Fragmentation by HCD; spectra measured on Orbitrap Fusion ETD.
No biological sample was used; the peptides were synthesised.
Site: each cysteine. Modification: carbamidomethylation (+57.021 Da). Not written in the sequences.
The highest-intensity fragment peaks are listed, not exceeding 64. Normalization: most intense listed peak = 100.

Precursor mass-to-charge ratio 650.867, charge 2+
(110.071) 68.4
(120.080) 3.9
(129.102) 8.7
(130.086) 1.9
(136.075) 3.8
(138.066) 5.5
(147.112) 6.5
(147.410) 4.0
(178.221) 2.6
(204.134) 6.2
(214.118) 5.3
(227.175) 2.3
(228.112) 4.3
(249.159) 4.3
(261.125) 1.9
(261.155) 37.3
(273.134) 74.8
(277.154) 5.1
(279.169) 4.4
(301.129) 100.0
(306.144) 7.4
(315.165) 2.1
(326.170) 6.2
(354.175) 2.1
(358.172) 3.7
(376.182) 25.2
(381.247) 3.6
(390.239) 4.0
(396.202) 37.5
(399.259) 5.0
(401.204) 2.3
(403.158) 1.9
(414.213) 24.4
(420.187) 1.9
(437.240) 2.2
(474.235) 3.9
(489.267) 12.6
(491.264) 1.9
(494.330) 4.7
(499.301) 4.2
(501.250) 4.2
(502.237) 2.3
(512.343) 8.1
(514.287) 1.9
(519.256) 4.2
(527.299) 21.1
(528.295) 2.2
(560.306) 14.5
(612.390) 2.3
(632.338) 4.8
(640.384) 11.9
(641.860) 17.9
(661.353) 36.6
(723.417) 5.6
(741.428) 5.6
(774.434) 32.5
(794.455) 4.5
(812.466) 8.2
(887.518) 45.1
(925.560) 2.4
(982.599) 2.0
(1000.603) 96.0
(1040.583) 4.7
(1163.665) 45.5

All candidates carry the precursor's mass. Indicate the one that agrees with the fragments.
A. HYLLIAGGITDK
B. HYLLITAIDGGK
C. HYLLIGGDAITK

B (HYLLITAIDGGK). How many b and y ions does each candidate match? 10 for A, 18 for B and 10 for C.

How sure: firm
Marked peaks:
* 110.071 = immonium H
* 129.102 = y1-H2O
* 130.086 = y1-NH3
* 136.075 = immonium Y
* 147.112 = y1
* 204.134 = y2
* 227.175 = int. LL
* 249.159 = int. YL-CO
* 261.155 = y3
* 273.134 = a2
* 277.154 = int. YL
* 301.129 = b2
* 358.172 = y4-H2O
* 376.182 = y4
* 390.239 = int. YLL
* 396.202 = b3-H2O
* 399.259 = int. LITA
* 401.204 = int. TAID
* 414.213 = b3
* 489.267 = y5
* 499.301 = a4
* 527.299 = b4
* 528.295 = b4 M+1
* 560.306 = y6
* 612.390 = a5
* 640.384 = b5
* 641.860 = p-H2O(2+)
* 661.353 = y7
* 723.417 = b6-H2O
* 741.428 = b6
* 774.434 = y8
* 794.455 = b7-H2O
* 812.466 = b7
* 887.518 = y9
* 982.599 = y10-H2O
* 1000.603 = y10
* 1040.583 = b9
* 1163.665 = y11